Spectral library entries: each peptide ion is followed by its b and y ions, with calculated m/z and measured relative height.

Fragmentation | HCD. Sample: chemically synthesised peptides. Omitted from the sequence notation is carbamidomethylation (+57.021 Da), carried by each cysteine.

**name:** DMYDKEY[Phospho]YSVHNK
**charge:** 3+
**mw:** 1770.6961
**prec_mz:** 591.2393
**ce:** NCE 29
m/z;intensity [%];ion
147.113;3;y1
247.075;14;b2
249.145;1;y4(2+)
261.156;20;y2
292.661;3;y5(2+)
374.193;2;y6(2+)
398.215;24;y3
410.138;2;b3
495.708;2;y7(2+)
497.283;8;y4
525.165;1;b4
560.229;4;y8(2+)
584.315;20;y5
624.276;24;y9(2+)
681.790;42;y10(2+)
747.378;9;y6
763.322;100;y11(2+)
782.303;5;b6
813.303;2;b12(2+)
828.842;5;y12(2+)
990.408;9;y7
1025.332;6;b7
1119.451;7;y8
1188.396;1;b8

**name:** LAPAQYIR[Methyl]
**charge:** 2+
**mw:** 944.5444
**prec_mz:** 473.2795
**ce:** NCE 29
m/z;intensity [%];ion
185.128;7;b2
189.135;5;y1
302.219;3;y2
381.219;100;y6(2+)
416.737;4;y7(2+)
465.282;12;y3
593.341;35;y4
664.378;31;y5
761.430;38;y6
832.468;2;y7

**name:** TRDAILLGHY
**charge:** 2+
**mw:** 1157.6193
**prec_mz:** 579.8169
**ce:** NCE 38
m/z;intensity [%];ion
182.081;4;y1
258.156;3;b2
319.140;30;y2
335.698;1;b6(2+)
373.183;7;b3
376.162;13;y3
444.220;6;b4
489.246;4;y4
557.304;19;b5
602.330;3;y5
670.388;38;b6
783.472;21;b7
840.494;100;b8
901.478;2;y8
977.553;2;b9

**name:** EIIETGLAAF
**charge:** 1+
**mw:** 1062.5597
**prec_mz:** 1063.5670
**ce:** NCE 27
m/z;intensity [%];ion
166.086;3;y1
237.123;4;y2
243.134;47;b2
308.160;8;y3
356.218;27;b3
421.245;4;y4
478.266;5;y5
485.261;31;b4
579.314;22;y6
586.308;21;b5
643.330;100;b6
708.356;8;y7
756.414;58;b7
821.440;3;y8
827.451;63;b8
898.488;25;b9

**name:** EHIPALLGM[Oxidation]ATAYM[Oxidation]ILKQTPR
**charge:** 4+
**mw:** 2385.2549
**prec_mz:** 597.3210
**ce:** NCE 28
m/z;intensity [%];ion
175.119;9;y1
267.109;21;b2
272.172;9;y2
373.219;4;y3
380.193;57;b3
387.729;11;b7(2+)
416.240;13;b8(2+)
489.758;8;b9(2+)
501.278;9;y4
501.792;4;y8(2+)
519.271;15;y13(3+)
538.278;4;y14(3+)
548.283;38;b5
575.972;13;y15(3+)
583.324;28;y9(2+)
618.842;36;y10(2+)
629.373;9;y5
661.367;100;b6
669.366;79;y11(2+)
704.884;98;y12(2+)
707.392;4;y19(3+)
774.451;25;b7
778.402;43;y13(2+)
806.913;75;y14(2+)
831.472;30;b8
863.455;11;y15(2+)
978.508;15;b9

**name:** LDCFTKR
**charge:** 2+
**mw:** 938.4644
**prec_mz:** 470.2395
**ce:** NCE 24
m/z;intensity [%];ion
175.119;13;y1
229.118;22;b2
303.214;4;y2
356.184;100;y5(2+)
389.149;12;b3
404.262;15;y3
413.697;63;y6(2+)
536.217;2;b4
551.330;27;y4
637.265;1;b5
711.361;46;y5
826.388;34;y6

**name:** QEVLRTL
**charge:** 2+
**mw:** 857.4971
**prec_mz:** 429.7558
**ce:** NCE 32
m/z;intensity [%];ion
132.102;9;y1
233.150;9;y2
251.671;1;y4(2+)
258.108;5;b2
301.205;3;y5(2+)
313.685;6;b5(2+)
364.208;39;b6(2+)
389.251;59;y3
502.335;100;y4
601.403;91;y5
730.446;18;y6

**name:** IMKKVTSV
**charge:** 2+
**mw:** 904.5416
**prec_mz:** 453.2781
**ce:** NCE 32
m/z;intensity [%];ion
118.086;17;y1
205.118;31;y2
245.132;11;b2
306.166;6;y3
331.216;6;y6(2+)
373.227;2;b3
394.739;3;b7(2+)
396.736;39;y7(2+)
405.234;3;y4
501.322;4;b4
533.329;36;y5
600.390;9;b5
661.424;100;y6
701.438;7;b6
788.470;4;b7
792.465;57;y7

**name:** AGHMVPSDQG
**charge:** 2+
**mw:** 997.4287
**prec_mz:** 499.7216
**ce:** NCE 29
m/z;intensity [%];ion
204.098;7;y2
266.125;19;b3
297.147;6;b6(2+)
319.125;2;y3
340.663;3;b7(2+)
397.165;46;b4
398.176;15;b8(2+)
496.234;100;b5
503.210;17;y5
593.286;7;b6
680.318;11;b7
795.345;15;b8

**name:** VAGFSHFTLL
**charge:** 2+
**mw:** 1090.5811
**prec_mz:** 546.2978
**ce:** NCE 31
m/z;intensity [%];ion
132.102;69;y1
171.113;100;b2
228.134;20;b3
245.186;27;y2
300.150;7;b6(2+)
424.208;7;b8(2+)
599.294;5;b6
630.361;12;y5
717.393;14;y6
746.362;19;b7
847.410;43;b8
864.461;5;y7
921.483;71;y8
960.494;21;b9
992.520;56;y9